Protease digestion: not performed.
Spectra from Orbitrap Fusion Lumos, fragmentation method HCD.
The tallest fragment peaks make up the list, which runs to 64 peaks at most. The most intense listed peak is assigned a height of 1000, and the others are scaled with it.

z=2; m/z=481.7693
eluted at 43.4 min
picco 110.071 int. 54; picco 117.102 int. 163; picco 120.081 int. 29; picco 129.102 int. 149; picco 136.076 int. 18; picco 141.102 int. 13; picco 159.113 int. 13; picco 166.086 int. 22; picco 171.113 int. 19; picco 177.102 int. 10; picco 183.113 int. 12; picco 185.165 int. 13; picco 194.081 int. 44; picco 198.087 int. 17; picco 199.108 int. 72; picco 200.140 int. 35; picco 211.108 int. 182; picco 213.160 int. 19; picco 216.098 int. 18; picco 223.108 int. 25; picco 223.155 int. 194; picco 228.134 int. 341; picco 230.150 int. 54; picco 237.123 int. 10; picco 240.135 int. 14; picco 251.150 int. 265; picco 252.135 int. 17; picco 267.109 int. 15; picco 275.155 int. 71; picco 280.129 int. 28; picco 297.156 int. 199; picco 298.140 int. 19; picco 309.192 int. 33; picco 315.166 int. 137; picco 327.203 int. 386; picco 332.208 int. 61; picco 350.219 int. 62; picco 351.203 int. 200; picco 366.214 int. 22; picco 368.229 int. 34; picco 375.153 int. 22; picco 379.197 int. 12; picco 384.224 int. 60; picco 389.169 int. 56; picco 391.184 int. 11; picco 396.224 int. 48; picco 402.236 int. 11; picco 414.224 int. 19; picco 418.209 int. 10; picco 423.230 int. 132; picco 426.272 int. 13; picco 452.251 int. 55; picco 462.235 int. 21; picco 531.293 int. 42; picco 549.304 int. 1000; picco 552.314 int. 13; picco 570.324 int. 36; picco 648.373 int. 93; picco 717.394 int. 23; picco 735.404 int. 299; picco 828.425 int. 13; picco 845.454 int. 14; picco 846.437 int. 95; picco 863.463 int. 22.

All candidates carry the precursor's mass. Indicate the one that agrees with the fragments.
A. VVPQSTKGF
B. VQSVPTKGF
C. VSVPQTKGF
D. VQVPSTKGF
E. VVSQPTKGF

B

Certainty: firm
Labelled peaks: 120.081 -> imm(F), 166.086 -> y1, 171.113 -> PT-28 internal, 198.087 -> QS-18 internal, 199.108 -> PT internal, 200.140 -> a2, 211.108 -> b2-17, 216.098 -> QS internal, 223.108 -> y2, 228.134 -> b2, 230.150 -> TK internal, 275.155 -> y5^2, 297.156 -> b3-18, 298.140 -> b3-17, 309.192 -> PTK-18 internal, 315.166 -> b3, 327.203 -> PTK internal, 351.203 -> y3, 384.224 -> PTKG internal, 396.224 -> b4-18, 423.230 -> y8-18^2, 426.272 -> VPTK internal, 452.251 -> y4, 531.293 -> y5-18, 549.304 -> y5, 648.373 -> y6, 717.394 -> y7-18, 735.404 -> y7, 845.454 -> y8-18, 846.437 -> y8-17, 863.463 -> y8